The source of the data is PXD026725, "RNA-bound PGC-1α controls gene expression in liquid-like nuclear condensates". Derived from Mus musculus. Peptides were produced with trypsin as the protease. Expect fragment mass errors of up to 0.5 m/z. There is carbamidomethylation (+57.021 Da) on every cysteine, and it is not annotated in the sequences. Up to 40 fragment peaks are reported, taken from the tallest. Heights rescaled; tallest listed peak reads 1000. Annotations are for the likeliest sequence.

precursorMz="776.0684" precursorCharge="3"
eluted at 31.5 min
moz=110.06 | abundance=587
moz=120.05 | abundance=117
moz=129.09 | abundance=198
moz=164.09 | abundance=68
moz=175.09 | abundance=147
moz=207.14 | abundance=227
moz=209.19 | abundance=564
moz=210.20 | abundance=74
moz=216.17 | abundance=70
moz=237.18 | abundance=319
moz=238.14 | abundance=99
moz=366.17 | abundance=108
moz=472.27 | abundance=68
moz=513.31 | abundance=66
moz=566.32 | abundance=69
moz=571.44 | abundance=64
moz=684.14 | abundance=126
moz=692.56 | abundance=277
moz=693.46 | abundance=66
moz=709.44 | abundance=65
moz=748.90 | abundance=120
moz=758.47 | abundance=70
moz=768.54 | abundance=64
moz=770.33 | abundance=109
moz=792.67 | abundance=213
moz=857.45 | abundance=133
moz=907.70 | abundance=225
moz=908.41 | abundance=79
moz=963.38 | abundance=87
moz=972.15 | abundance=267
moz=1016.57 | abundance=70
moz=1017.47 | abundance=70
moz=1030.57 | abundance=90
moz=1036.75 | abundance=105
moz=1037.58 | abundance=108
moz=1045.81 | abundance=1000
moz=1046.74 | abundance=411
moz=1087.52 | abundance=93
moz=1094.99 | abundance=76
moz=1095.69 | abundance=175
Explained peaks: y1 = 175.09, y13(2+) = 692.56, y14(2+) = 748.90, y15(2+) = 792.67, y16(2+) = 857.45, y17(2+) = 907.70, y18(2+) = 972.15, y19(2+) = 1045.81, y20(2+) = 1094.99, b2 = 237.18, b4 = 513.31, b8(2+) = 472.27, y19-18(2+) = 1036.75, b3-18 = 366.17, a2 = 209.19, parent-18(3+) = 770.33, imm H = 110.06, imm F = 120.05
Proposed peptides:
1. HVFETESLPASNQSSGRKPVR 90%
Modifications: none; Molecular formula: C99H160N32O33; Calculated monoisotopic mass: 2325.1826 Da; Share of listed intensity explained: 65%; Source protein: Xin actin-binding repeat-containing protein 1 (Xirp1, O70373); Location: 665-685; Species: Mus musculus; Residues the ladder does not order: P9-V20